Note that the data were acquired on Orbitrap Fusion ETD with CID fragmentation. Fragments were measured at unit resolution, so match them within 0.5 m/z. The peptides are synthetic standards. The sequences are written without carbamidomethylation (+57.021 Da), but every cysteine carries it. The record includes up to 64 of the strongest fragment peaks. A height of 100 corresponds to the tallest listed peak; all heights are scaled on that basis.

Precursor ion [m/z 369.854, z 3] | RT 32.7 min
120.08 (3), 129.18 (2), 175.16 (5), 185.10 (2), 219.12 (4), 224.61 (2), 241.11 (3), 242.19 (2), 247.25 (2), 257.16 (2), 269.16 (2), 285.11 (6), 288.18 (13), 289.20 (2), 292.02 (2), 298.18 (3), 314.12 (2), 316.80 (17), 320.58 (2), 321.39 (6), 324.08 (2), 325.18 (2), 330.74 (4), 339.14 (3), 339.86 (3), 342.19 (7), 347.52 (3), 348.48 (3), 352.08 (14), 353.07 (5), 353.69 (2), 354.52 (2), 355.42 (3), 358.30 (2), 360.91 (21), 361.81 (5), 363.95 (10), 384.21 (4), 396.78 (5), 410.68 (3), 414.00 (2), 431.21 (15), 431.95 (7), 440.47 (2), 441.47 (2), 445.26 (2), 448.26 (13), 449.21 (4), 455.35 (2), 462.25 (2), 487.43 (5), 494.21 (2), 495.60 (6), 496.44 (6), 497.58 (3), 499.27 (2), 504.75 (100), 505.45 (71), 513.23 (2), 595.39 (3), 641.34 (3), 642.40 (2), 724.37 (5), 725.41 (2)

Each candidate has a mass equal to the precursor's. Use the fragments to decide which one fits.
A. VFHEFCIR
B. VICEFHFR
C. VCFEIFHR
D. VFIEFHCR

A
Matched b and y fragment ions: 15 for A, 3 for B, 2 for C and 4 for D.

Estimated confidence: confident
Matched peaks:
  120.08 imm(F)
  175.16 y1+
  219.12 a2+
  247.25 b2+
  257.16 b4++
  288.18 y2+
  298.18 y4++
  330.74 b5++
  363.95 parent-H2O+++
  384.21 b3+
  410.68 b6++
  431.21 y6++ or y3-NH3+
  448.26 y3+
  449.21 y3+ isotope
  504.75 y7++
  513.23 b4+
  595.39 y4+
  724.37 y5+
  725.41 y5+ isotope